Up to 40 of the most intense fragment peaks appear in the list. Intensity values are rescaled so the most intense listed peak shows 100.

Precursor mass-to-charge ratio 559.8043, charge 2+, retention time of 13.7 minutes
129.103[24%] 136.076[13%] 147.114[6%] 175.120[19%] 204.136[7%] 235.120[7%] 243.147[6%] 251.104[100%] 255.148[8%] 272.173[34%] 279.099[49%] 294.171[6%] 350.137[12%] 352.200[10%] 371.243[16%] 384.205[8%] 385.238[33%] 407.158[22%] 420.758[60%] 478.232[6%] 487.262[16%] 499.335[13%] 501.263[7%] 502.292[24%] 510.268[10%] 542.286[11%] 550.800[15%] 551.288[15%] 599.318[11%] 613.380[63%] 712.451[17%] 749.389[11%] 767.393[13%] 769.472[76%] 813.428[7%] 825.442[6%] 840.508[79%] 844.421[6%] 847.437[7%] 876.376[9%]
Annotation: 175.120: y1, 272.173: y2, 371.243: y3, 499.335: y4, 613.380: y5, 712.451: y6, 769.472: y7, 385.238: y7++, 840.508: y8, 420.758: y8++, 502.292: y9++, 279.099: b2, 350.137: b3, 407.158: b4, 847.437: b8, 255.148: y2-NH3, 251.104: a2, 550.800: prec-H2O++, 551.288: prec-NH3++, 243.147: int. NK, 136.076: imm Y
Call: DYAGVNKVPR
Reliability: 99%
Other possibilities: nothing close
Modified residues: none; Formula: C49H79N15O15; Calculated mass: 1117.5880 Da; Precursor error: +5.4 ppm; Bond coverage: 9 of 9; Protein match: Alcohol dehydrogenase (SAMN02745219_01399, A0A1M6F877); Residues: 119-128; Observed mass: 1117.594 Da; Residues whose order the peaks leave open: none

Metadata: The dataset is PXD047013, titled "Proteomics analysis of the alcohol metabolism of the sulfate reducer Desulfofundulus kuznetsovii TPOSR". Sample organism: Desulfofundulus sp. TPOSR. Experimental condition: strain: TPOSR (DSM 110707); genome: GCF_011393055.1; material: cells; treatment: lactate (20 mM) as electron donor; time: mid-exponential phase. The proteins had been digested by trypsin. MS/MS on Orbitrap Exploris 480, fragmentation by HCD.